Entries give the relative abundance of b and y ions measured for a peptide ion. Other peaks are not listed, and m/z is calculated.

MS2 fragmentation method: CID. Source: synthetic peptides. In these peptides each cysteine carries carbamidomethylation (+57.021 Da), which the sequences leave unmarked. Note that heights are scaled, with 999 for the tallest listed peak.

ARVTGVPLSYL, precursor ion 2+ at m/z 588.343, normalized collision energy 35
228.146 27 b2
243.145 6 b5^2+
292.679 2 b6^2+
295.165 288 y2
327.214 20 b3
341.206 17 b7^2+
382.197 193 y3
397.748 26 b8^2+
428.262 69 b4
441.264 63 b9^2+
485.283 240 b5
495.281 35 y4
522.795 999 b10^2+
584.352 58 b6
592.334 16 y5
681.404 18 b7
691.403 20 y6
748.424 35 y7
794.488 407 b8
849.472 21 y8
881.520 506 b9
948.540 25 y9
1044.584 135 b10

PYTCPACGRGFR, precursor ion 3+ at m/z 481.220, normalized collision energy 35
175.119 16 y1
190.108 1 y3^2+
261.123 70 b2
268.159 4 y4^2+
296.669 15 y5^2+
322.187 24 y2
362.171 41 b3
376.685 2 y6^2+
379.209 6 y3
412.203 15 y7^2+
460.730 149 y8^2+
522.202 42 b4
532.226 15 b9^2+
535.310 6 y4
540.745 157 y9^2+
591.269 999 y10^2+
592.331 148 y5
619.254 39 b5
634.271 31 b11^2+
672.800 324 y11^2+
690.292 4 b6
752.362 2 y6
823.399 3 y7
850.322 1 b7
920.452 1 y8
1120.466 1 b10

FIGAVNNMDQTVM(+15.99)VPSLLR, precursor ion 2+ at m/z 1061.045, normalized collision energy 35
318.181 5 b3
389.218 12 b4
401.287 17 y3
488.287 49 b5
488.319 49 y4
516.299 4 y9^2+
580.329 5 y10^2+
585.372 999 y5
602.330 18 b6
684.440 219 y6
703.363 12 y12^2+
716.373 18 b7
760.384 11 y13^2+
817.405 26 y14^2+
831.476 354 y7
847.413 34 b8
866.940 17 y15^2+
902.458 17 y16^2+
930.544 210 y8
930.969 210 y17^2+
962.440 64 b9
1031.592 180 y9
1090.499 23 b10
1159.650 100 y10
1191.546 38 b11
1274.677 178 y11
1290.615 63 b12
1405.718 75 y12
1437.650 74 b13
1519.761 249 y13
1536.719 262 b14
1633.771 122 b15
1633.804 122 y14
1720.803 6 b16
1732.872 21 y15
1803.909 1 y16
1833.887 13 b17
1860.931 7 y17
1946.971 27 b18

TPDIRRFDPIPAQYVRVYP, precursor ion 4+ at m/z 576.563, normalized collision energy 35
199.108 6 b2
247.145 2 b6^3+
267.655 1 y4^2+
279.134 91 y2
292.164 1 b5^2+
296.168 3 b7^3+
314.135 22 b3
317.190 26 y5^2+
366.861 17 b9^3+
370.214 1 b6^2+
378.202 12 y3
398.721 137 y6^2+
404.556 10 b10^3+
443.748 1 b7^2+
462.751 76 y7^2+
498.269 30 y8^2+
501.262 148 b8^2+
534.303 128 y4
546.795 80 y9^2+
549.788 33 b9^2+
583.320 1 b5
590.649 64 b15^3+
606.330 630 b10^2+
626.344 14 y15^3+
633.372 346 y5
642.683 61 b16^3+
651.864 41 y11^2+
654.857 75 b11^2+
664.039 39 y16^3+
690.375 421 b12^2+
702.381 18 y17^3+
709.377 5 y12^2+
734.732 1 y18^3+
739.421 93 b6
754.404 999 b13^2+
782.912 7 y13^2+
796.435 666 y6
835.936 236 b14^2+
885.470 6 b15^2+
886.489 2 b7
924.494 37 y7
995.531 9 y8
995.555 9 y16^2+
1001.516 4 b8
1013.055 1 b17^2+
1053.068 1 y17^2+
1092.584 5 y9
1094.587 1 b18^2+
1098.569 1 b9
1205.668 1 y10
1211.653 1 b10

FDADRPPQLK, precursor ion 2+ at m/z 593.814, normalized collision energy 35
260.197 73 y2
263.103 114 b2
303.138 2 b5^2+
334.140 30 b3
351.664 5 b6^2+
369.735 119 y6^2+
388.255 11 y3
400.190 7 b7^2+
427.248 25 y7^2+
449.167 155 b4
462.767 999 y8^2+
464.220 82 b8^2+
485.308 32 y4
520.280 138 y9^2+
520.762 138 b9^2+
582.361 269 y5
605.268 198 b5
702.321 25 b6
738.462 298 y6
799.373 14 b7
853.489 59 y7
924.526 103 y8
927.432 204 b8
1039.553 67 y9
1040.516 249 b9

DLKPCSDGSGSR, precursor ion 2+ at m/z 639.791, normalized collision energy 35
229.118 4 b2
262.151 1 y2
319.172 2 y3
357.213 13 b3
406.204 1 y4
413.161 1 y8^2+
437.192 1 b8^2+
454.266 2 b4
461.688 85 y9^2+
463.226 93 y5
525.735 219 y10^2+
552.735 2 b11^2+
578.253 9 y6
582.277 357 y11^2+
614.297 8 b5
665.285 18 y7
701.329 7 b6
816.356 52 b7
825.316 17 y8
873.377 1 b8
922.368 999 y9
960.409 3 b9
1017.431 1 b10
1050.463 7 y10
1163.547 1 y11

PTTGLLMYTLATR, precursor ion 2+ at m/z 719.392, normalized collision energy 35
276.167 74 y2
300.155 17 b3
347.204 145 y3
357.177 62 b4
428.223 8 y7^2+
460.288 172 y4
470.261 220 b5
484.765 9 y8^2+
541.307 8 y9^2+
561.336 305 y5
569.818 10 y10^2+
583.345 467 b6
620.342 30 y11^2+
670.866 16 y12^2+
724.399 150 y6
855.439 999 y7
877.449 124 b8
968.523 927 y8
978.496 64 b9
1081.607 125 y9
1091.581 76 b10
1138.629 208 y10
1162.618 64 b11
1239.677 337 y11
1263.665 24 b12
1340.724 67 y12

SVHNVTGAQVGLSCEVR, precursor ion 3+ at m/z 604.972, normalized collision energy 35
175.119 16 y1
187.108 2 b2
202.119 2 y3^2+
269.143 5 b5^2+
274.187 41 y2
282.134 6 y4^2+
319.666 2 b6^2+
324.167 5 b3
325.650 19 y5^2+
348.177 2 b7^2+
382.192 37 y6^2+
383.696 29 b8^2+
403.230 51 y3
410.703 56 y7^2+
447.725 172 b9^2+
460.237 140 y8^2+
497.259 554 b10^2+
524.266 33 y9^2+
525.770 263 b11^2+
537.278 60 b5
559.785 29 y10^2+
563.261 244 y4
582.312 431 b12^2+
588.296 91 y11^2+
625.828 202 b13^2+
638.326 35 b6
650.293 435 y5
688.354 5 y13^2+
695.347 9 b7
705.843 19 b14^2+
745.375 14 y14^2+
763.377 175 y6
766.384 54 b8
770.365 119 b15^2+
820.398 999 y7
863.439 4 y16^2+
894.443 145 b9
919.467 108 y8
993.511 43 b10
1047.525 8 y9
1050.533 29 b11
1118.562 1 y10
1163.617 8 b12
1250.649 2 b13

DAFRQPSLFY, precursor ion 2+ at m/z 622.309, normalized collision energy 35
182.081 28 y1
187.071 4 b2
329.150 368 y2
334.140 14 b3
358.180 5 b6^2+
401.696 3 b7^2+
442.234 27 y3
458.238 88 b8^2+
490.241 117 b4
529.266 112 y4
529.277 112 y8^2+
531.772 999 b9^2+
564.795 12 y9^2+
618.299 6 b5
626.318 2 y5
715.352 15 b6
754.377 46 y6
802.384 64 b7
910.478 57 y7
915.468 635 b8
1057.547 20 y8
1062.537 141 b9

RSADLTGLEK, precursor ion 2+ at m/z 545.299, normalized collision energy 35
244.140 18 b2
272.148 14 b5^2+
274.158 3 y5^2+
276.155 159 y2
315.178 24 b3
322.672 6 b6^2+
351.182 11 b7^2+
389.239 60 y3
407.725 13 b8^2+
430.204 999 b4
446.261 190 y4
467.248 2 y9^2+
472.246 17 b9^2+
543.289 1 b5
547.309 45 y5
644.336 193 b6
660.393 682 y6
701.358 544 b7
775.420 28 y7
814.442 789 b8
846.457 31 y8
933.489 86 y9
943.484 839 b9